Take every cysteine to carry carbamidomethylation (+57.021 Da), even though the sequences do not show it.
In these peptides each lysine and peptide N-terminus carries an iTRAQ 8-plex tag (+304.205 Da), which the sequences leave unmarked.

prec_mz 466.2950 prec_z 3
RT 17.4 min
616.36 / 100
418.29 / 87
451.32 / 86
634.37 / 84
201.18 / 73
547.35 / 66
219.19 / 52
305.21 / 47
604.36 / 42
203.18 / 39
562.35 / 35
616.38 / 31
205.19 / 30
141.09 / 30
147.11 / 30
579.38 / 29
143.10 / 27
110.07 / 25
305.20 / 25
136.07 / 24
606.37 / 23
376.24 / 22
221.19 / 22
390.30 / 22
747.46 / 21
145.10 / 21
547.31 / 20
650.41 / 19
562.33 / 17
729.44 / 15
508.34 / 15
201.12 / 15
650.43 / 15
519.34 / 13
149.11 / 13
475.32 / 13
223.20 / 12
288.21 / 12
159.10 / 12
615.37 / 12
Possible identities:
* IESLAQK [near certain, 99%]
Modified residues: only the fixed ones | Formula: C48[13C]14H109N15[15N]2O18 | Theoretical neutral mass: 1395.8547 Da | Matched intensity: 46% | Backbone bonds with an ion: 6 of 6 | Residues the ladder does not order: none
Interpreted peaks: 390.30 -> a1, 418.29 -> b1, 451.32 -> y1, 519.34 -> a2, 547.35 -> b2, 562.35 -> y2-NH3, 579.38 -> y2, 606.37 -> a3, 616.36 -> b3-H2O, 634.37 -> b3, 650.41 -> y3, 729.44 -> b4-H2O, 747.46 -> b4

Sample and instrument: The sample under study is from Arachis hypogaea. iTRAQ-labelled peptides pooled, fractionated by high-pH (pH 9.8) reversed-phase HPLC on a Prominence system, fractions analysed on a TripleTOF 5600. The digest was prepared with trypsin. What were the spectra measured on? TripleTOF 5600.